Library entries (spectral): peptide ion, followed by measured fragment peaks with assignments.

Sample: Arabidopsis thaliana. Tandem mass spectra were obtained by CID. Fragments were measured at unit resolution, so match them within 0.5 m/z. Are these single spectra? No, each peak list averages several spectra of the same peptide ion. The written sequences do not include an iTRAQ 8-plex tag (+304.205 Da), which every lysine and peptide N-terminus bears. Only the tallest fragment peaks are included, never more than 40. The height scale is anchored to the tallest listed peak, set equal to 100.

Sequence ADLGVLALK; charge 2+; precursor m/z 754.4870
418.3, 29
451.3, 64 <y1>
491.3, 55 <b2>
564.4, 15 <y2>
604.4, 17 <b3>
635.4, 17 <y3>
639.0, 19
660.6, 15
661.6, 21 <b4>
733.5, 16
737.5, 19
744.1, 20
745.1, 26
746.2, 49
818.6, 16
848.7, 24
849.8, 19
904.5, 17 <y6>
944.7, 27 <b7>
945.6, 18 <b7 13C>
960.5, 17
961.5, 16
962.5, 23
1017.7, 56 <y7>
1018.8, 24 <y7 13C>
1057.6, 31 <b8>
1058.6, 19 <b8 13C>
1059.7, 27
1074.6, 26
1075.7, 26
1092.7, 40
1200.8, 26
1203.7, 86
1204.7, 92
1205.7, 100
1289.7, 43
1290.9, 21
1291.8, 37
1345.9, 16
1363.8, 24
Estimated confidence: 99%